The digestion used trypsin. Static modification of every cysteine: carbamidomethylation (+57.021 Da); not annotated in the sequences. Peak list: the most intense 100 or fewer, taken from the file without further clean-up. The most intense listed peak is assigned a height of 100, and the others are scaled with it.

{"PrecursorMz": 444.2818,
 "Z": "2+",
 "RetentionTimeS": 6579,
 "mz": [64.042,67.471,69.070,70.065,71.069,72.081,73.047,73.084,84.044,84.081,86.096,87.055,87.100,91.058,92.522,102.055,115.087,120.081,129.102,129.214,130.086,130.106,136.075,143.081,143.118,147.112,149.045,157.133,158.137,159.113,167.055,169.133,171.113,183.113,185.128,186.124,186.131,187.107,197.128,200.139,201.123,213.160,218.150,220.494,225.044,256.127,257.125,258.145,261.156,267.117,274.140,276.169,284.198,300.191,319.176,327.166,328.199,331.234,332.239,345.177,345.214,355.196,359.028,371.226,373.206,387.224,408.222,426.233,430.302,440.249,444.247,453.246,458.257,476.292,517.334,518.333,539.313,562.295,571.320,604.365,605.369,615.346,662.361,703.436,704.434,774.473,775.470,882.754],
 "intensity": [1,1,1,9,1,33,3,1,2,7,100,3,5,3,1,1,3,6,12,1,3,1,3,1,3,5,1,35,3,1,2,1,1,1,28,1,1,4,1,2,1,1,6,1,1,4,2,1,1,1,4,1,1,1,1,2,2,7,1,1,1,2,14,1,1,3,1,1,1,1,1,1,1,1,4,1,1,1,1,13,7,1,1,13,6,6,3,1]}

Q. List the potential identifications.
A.
#1 LAVSSVLAK (99%)

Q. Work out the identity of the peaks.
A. 72.081 is immonium V; 73.084 is immonium V isotope; 84.081 is immonium K-NH3; 86.096 is immonium L/I; 87.100 is immonium L/I isotope; 129.102 is y1-H2O; 130.086 is y1-NH3; 130.106 is y1-H2O isotope; 143.118 is internal AV-CO; 147.112 is y1; 157.133 is a2; 158.137 is a2 isotope; 159.113 is internal VS-CO; 171.113 is internal AV; 185.128 is b2; 186.131 is b2 isotope; 187.107 is internal VS; 200.139 is y2-H2O; 201.123 is y2-NH3; 213.160 is internal VL; 218.150 is y2; 256.127 is internal VSS-H2O; 258.145 is internal AVS; 274.140 is internal VSS; 284.198 is b3; 300.191 is internal SVL; 331.234 is y3; 332.239 is y3 isotope; 345.177 is internal AVSS; 371.226 is b4; 373.206 is internal VSSV; 387.224 is internal SSVL; 430.302 is y4; 440.249 is b5-H2O; 458.257 is b5; 517.334 is y5; 518.333 is y5 isotope; 539.313 is b6-H2O; 604.365 is y6; 605.369 is y6 isotope; 703.436 is y7; 704.434 is y7 isotope; 774.473 is y8; 775.470 is y8 isotope

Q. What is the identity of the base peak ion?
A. m/z 86.096 is identified as immonium L/I, representing the immonium ion of leucine or isoleucine.